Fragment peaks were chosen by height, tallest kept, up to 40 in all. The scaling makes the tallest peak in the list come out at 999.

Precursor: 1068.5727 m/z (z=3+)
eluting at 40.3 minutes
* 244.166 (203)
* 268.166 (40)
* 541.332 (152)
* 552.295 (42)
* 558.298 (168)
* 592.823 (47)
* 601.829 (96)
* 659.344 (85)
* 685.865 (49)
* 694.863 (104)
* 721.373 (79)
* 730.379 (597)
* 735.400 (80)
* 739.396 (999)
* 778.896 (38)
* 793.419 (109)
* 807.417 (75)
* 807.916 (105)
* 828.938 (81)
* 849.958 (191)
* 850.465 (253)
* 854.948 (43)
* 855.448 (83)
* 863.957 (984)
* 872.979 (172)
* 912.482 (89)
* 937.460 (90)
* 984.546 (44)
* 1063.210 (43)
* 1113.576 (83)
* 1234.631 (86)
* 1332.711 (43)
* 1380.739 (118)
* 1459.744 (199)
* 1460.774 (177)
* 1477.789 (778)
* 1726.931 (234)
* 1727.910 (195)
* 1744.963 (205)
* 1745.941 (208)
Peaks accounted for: y2 244.166; y5 541.332; y9 984.546; y10 1113.576; y13 1380.739; y14 1477.789; y14^2+ 739.396; y17 1744.963; y17^2+ 872.979; b5 558.298; b11^2+ 552.295; b12^2+ 601.829; b13^2+ 659.344; b14^2+ 694.863; b15 1459.744; b15^2+ 730.379; b16^2+ 778.896; b17^2+ 807.417; b18 1726.931; b18^2+ 863.957; b19^2+ 912.482; y14-17 1460.774; y17-17 1727.910; b12-18^2+ 592.823; b14-18^2+ 685.865; b15-18^2+ 721.373; b18-18^2+ 854.948; b18-17^2+ 855.448; PGI internal 268.166; b17^2+ isotope 807.916
Leading candidate: TRGKDAASSTKVDAAPGIPPAVESIQDSPLPK
Certainty: 90%
Chemical formula: C138H231N39O48
Theoretical neutral mass: 3202.6834 Da
Bond coverage: 14 of 31
From protein: Tubulin-specific chaperone C (TBCC, Q15814)
Protein positions: 141-172
Protein's organism: Homo sapiens
Observed mass: 3202.696 Da
Order not fixed by the main ion series: T1-D5, A6-K11, P20-V22, S24-D27, S28-L30, P31-K32

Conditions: This one is from Homo sapiens. Peptides were generated by digestion with trypsin. Ion dissociation was performed by HCD.